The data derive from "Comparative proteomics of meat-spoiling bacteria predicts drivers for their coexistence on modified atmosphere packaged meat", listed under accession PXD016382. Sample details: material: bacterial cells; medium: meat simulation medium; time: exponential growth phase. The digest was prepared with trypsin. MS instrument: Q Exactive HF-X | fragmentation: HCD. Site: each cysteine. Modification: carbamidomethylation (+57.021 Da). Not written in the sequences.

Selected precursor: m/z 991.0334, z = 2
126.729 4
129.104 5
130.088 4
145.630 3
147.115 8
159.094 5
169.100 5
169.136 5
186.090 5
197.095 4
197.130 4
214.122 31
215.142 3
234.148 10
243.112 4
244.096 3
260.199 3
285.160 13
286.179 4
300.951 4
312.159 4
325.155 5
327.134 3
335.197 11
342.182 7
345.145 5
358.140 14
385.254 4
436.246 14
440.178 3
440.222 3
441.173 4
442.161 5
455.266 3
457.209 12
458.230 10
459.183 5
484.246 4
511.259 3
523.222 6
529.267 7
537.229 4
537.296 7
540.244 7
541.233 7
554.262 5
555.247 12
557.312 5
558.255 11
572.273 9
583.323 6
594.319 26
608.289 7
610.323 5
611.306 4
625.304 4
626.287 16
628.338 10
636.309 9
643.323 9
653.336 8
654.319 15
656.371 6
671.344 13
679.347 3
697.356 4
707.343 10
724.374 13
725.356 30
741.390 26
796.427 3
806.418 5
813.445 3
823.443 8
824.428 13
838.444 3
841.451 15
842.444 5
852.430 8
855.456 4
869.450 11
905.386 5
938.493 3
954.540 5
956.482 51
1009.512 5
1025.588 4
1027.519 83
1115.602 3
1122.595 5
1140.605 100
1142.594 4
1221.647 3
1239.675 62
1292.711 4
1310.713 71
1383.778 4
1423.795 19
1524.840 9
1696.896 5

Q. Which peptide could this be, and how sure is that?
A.
1. VNAGDTLAVIASQFGTTTSK (confidence 98%)

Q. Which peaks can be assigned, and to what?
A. 147.12: y1, 234.15: y2, 335.20: y3, 436.25: y4, 537.30: y5, 594.32: y6, 741.39: y7, 869.45: y8, 956.48: y9, 1027.52: y10, 1140.61: y11, 1239.68: y12, 1310.71: y13, 1423.80: y14, 1524.84: y15, 1696.90: y17, 214.12: b2, 285.16: b3, 342.18: b4, 457.21: b5, 558.26: b6, 671.34: b7, 841.45: b9, 954.54: b10, 129.10: y1-H2O, 130.09: y1-NH3, 1009.51: y10-H2O, 1122.60: y11-H2O, 1292.71: y13-H2O, 197.10: b2-NH3, 325.16: b4-NH3, 540.24: b6-H2O, 541.23: b6-NH3, 653.34: b7-H2O, 654.32: b7-NH3, 724.37: b8-H2O, 725.36: b8-NH3, 823.44: b9-H2O, 824.43: b9-NH3, 186.09: internal NA, 197.13: internal TL-H2O, 215.14: internal TL, 243.11: internal NAG, 244.10: internal AGD, 286.18: internal TLA, 345.15: internal AGDT, 358.14: internal NAGD

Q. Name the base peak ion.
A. At m/z 1140.605 the ion is y11, which denotes the last 11 residues (IASQFGTTTSK), charge 1+.

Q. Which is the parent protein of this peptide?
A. Endopeptidase p60 (CNY62_03815, A0A1D2L2U8, Brochothrix thermosphacta), residues 313 to 332; number of other genes with the same peptide: 1.